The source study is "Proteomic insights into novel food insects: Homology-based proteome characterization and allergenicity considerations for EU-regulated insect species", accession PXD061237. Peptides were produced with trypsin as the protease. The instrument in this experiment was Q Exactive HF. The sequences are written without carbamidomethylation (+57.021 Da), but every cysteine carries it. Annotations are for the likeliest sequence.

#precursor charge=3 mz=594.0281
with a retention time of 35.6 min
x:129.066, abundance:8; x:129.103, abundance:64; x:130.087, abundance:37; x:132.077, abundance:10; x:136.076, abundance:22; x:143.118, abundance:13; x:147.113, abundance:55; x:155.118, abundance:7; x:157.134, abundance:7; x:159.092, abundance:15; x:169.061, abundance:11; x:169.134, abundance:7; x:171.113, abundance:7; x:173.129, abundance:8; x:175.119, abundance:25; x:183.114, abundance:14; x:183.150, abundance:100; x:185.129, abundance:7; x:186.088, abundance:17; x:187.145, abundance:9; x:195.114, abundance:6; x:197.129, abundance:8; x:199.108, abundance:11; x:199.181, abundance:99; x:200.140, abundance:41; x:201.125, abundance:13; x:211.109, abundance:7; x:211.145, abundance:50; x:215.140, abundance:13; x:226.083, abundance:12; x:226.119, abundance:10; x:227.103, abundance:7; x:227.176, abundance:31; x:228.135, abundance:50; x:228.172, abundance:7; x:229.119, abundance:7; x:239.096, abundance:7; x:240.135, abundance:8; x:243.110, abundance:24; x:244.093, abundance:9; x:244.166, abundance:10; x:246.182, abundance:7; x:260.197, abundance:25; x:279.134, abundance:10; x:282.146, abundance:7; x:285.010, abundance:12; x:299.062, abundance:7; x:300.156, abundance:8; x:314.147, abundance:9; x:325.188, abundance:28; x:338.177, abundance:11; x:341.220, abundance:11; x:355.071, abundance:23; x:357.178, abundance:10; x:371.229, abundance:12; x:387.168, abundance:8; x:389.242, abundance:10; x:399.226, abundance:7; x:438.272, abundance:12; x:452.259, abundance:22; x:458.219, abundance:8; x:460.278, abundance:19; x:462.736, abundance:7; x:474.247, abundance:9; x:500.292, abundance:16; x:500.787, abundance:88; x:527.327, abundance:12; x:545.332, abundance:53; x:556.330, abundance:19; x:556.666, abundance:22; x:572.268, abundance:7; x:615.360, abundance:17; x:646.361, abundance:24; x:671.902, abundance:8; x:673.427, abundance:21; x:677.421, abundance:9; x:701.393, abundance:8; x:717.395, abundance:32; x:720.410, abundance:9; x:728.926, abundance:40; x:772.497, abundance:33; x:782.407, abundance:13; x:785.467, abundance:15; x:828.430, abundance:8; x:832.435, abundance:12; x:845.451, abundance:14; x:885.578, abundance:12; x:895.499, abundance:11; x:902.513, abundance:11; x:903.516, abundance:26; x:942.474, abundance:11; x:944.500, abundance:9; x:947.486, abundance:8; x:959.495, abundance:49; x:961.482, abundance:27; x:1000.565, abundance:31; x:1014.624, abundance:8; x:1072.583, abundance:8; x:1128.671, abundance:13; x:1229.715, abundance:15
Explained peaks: 129.103 (y1-H2O) | 130.087 (y1-NH3) | 147.113 (y1) | 183.150 (a2) | 211.145 (b2) | 228.172 (y2-H2O) | 246.182 (y2) | 282.146 (PTT-H2O internal) | 300.156 (PTT internal) | 325.188 (PIN internal) | 341.220 (INL internal) | 357.178 (NEI internal) | 399.226 (PTTV internal) | 438.272 (b4) | 545.332 (y5) | 556.330 (y15^3) | 556.666 (y15^3+i) | 615.360 (y11^2) | 671.902 (y12^2) | 673.427 (y6) | 720.410 (y13-NH3^2) | 728.926 (y13^2) | 772.497 (y7) | 785.467 (y14^2) | 885.578 (y8) | 895.499 (b8) | 1014.624 (y9) | 1128.671 (y10) | 1229.715 (y11)
Rank 1: IPINLTNEIVKPTTVK
Probability: 99%
Runners-up: none
Modified residues: none
Precursor mass error: +6.7 ppm
Backbone bonds with an ion: 13 of 15
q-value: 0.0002
Protein match: Heat shock protein 40 (A4U848)
Position in protein: 286-301
Order taken from the database: P12-T14